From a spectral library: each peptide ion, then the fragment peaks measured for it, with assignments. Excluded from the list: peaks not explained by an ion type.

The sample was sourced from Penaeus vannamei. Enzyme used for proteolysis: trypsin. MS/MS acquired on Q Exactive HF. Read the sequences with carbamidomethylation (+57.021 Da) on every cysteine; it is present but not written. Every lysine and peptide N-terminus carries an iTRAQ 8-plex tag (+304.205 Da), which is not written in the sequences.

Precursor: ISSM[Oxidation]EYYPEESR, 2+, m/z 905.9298
#1 pic 136.076 intensité 16 [immonium Y]
#2 pic 175.119 intensité 61 [y1]
#3 pic 245.125 intensité 17 [y2-NH3]
#4 pic 262.151 intensité 83 [y2]
#5 pic 356.146 intensité 17 [internal PEE]
#6 pic 390.297 intensité 34 [a1]
#7 pic 391.194 intensité 28 [y3]
#8 pic 418.291 intensité 100 [b1]
#9 pic 505.325 intensité 16 [b2]
#10 pic 600.262 intensité 26 [y5-NH3]
#11 pic 617.294 intensité 44 [y5]
#12 pic 780.348 intensité 23 [y6]
#13 pic 873.925 intensité 80 [prec-CH4SO^2]
#14 pic 943.412 intensité 31 [y7]
#15 pic 1329.557 intensité 72 [y11-CH4SO]
Est. probability: 99%

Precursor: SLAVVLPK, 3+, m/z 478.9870
#1 pic 274.688 intensité 58 [y2^2]
#2 pic 451.314 intensité 100 [y1]
#3 pic 505.327 intensité 16 [b2]
#4 pic 548.369 intensité 97 [y2]
#5 pic 576.365 intensité 77 [b3]
#6 pic 675.434 intensité 89 [b4]
#7 pic 774.500 intensité 40 [b5]
Est. probability: 98%

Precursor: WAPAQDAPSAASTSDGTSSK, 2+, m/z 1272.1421
#1 pic 297.155 intensité 7 [internal PAQ]
#2 pic 305.209 intensité 23 [cleaved tag]
#3 pic 412.183 intensité 8 [internal PAQD]
#4 pic 451.315 intensité 21 [y1]
#5 pic 463.294 intensité 30 [a1]
#6 pic 483.222 intensité 9 [internal PAQDA]
#7 pic 491.290 intensité 91 [b1]
#8 pic 534.332 intensité 16 [a2]
#9 pic 538.347 intensité 12 [y2]
#10 pic 562.327 intensité 100 [b2]
#11 pic 625.381 intensité 13 [y3]
#12 pic 730.418 intensité 8 [b4]
#13 pic 783.449 intensité 43 [y5]
#14 pic 858.479 intensité 8 [b5]
#15 pic 898.475 intensité 7 [y6]
#16 pic 973.502 intensité 33 [b6]
#17 pic 985.508 intensité 9 [y7]
#18 pic 1044.541 intensité 19 [b7]
#19 pic 1086.551 intensité 7 [y8]
#20 pic 1173.589 intensité 11 [y9]
#21 pic 1244.625 intensité 7 [y10]
#22 pic 1499.746 intensité 21 [y13]
#23 pic 1570.780 intensité 15 [y14]
#24 pic 1981.976 intensité 12 [y18]
Est. probability: 99%